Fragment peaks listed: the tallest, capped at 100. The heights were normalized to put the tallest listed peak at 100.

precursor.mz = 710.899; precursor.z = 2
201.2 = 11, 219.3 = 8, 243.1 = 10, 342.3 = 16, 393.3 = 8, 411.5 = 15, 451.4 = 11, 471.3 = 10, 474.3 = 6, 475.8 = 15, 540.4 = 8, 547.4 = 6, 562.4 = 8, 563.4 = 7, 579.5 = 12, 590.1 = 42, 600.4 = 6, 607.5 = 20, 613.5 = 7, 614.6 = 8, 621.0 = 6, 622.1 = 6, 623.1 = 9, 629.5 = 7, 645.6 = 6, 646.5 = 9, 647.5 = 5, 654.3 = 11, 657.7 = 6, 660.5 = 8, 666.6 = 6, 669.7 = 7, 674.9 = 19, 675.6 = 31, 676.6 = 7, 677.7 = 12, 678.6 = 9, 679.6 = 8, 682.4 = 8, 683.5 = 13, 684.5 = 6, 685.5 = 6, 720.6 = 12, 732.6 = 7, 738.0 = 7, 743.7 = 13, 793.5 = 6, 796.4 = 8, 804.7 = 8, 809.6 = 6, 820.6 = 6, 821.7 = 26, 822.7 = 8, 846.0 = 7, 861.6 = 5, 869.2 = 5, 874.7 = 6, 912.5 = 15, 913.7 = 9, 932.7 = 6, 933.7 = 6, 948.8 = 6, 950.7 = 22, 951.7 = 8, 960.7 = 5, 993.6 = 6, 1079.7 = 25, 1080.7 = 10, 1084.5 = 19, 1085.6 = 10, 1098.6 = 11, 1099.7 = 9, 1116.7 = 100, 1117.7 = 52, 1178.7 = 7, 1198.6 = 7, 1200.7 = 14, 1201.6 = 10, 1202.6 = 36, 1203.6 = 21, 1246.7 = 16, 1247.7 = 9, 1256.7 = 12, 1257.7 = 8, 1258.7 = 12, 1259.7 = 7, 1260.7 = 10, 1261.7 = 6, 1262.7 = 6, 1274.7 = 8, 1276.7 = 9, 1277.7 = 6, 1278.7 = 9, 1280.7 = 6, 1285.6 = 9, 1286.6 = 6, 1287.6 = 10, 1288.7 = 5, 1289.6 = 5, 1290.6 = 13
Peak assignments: 607.5: y2 +K[+304.2054]R, 720.6: y3 +L, 821.7: y4 +T, 411.5: y4^2, 950.7: y5 +E, 475.8: y5^2, 1079.7: y6 +E, 540.4: y6^2, 1178.7: y7 +V, 590.1: y7^2, 243.1: b2 +[+42.0106]-AE, 342.3: b3 +V, 471.3: b4 +E, 600.4: b5 +E, 1246.7: b8 +TLK[+304.2054], 804.7: y4-NH3, 932.7: y5-H2O, 822.7: y4 M+1, 951.7: y5 M+1, 1080.7: y6 M+1, 1247.7: b8 M+1
What it could be:
* [+42.0106]-AEVEETLK[+304.2054]R, very high
Mods: acetylation on the N-terminus and an iTRAQ 8-plex tag on K8
Explained intensity: 26%
Cleavages seen: 7 of 8
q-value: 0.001

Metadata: The sample under study is from Rattus rattus. Conditions of this sample: material: INS-1E insulinoma cells; strain: INS-1E. The enzyme used for digestion was trypsin. The instrument was LTQ Orbitrap Velos, and the fragmentation method was CID. Low-resolution MS/MS; allow 0.5 m/z on fragment masses.